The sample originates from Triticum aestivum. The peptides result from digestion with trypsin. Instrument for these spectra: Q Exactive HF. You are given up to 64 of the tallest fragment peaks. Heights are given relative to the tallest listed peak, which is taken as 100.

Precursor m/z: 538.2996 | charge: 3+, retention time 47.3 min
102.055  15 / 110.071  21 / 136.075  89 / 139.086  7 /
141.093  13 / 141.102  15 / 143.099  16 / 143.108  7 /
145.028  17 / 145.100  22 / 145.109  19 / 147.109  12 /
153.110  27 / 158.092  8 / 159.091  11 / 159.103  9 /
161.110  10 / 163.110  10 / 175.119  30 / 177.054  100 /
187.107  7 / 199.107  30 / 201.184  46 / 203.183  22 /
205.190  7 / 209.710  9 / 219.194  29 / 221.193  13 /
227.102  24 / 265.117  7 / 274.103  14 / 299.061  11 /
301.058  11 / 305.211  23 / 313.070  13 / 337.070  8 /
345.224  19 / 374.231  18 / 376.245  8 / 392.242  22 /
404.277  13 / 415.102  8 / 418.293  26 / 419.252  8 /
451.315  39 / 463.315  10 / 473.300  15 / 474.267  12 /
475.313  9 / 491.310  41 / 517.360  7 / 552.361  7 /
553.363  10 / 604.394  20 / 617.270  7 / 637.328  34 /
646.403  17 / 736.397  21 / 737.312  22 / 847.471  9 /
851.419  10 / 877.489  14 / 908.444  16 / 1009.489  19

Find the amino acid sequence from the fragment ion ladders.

The precursor is at m/z 538.2996, its charge is 3+, and its neutral mass is 1611.877 Da.

y ladder, starting at 19.018 for water plus a proton, read from the C-terminus:
y1 175.119: +156.101 = R
y3 345.224: +170.105 = a gap that fits A + V, or G + L/I (order open)
y4 474.267: +129.043 = E
y5 637.328: +163.061 = Y
y6 736.397: +99.069 = V
y7 851.419: +115.022 = D
y8 908.444: +57.025 = G
y9 1009.489: +101.045 = T
Last y -> MH+ (whole peptide): 603.40 = an unassigned stretch

With a proton (1.007) as the starting point, the b ladder from the N-terminus reads:
b1 392.242: +391.235 = S with the terminal +304.21
b2 491.310: +99.068 = V
b3 604.394: +113.084 = L/I
b(n) 877.489: +273.095 = a gap that fits S + W (order open)

The steps fix (itraq8)-SVLTGDVYE<gap 170.105>R, where a mass stands for residues that they leave open. L is written for L/I.

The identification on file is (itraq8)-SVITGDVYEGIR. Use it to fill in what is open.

GI accounts for the 170.105 gap (calc. 170.106).
Calculated mass 1611.877 Da; observed 1611.877 Da.

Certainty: 0.99
Ions assigned: immonium E at 102.055, immonium Y at 136.075, y1-NH3 at 158.092, y1 at 175.119, int(TGD) at 274.103, whole tag at 305.211, y3 at 345.224, b1 at 392.242, a2 at 463.315, b2-H2O at 473.300, y4 at 474.267, b2 at 491.310, b3 at 604.394, y5 at 637.328, y6 at 736.397, y7 at 851.419, b6 at 877.489, y8 at 908.444, y9 at 1009.489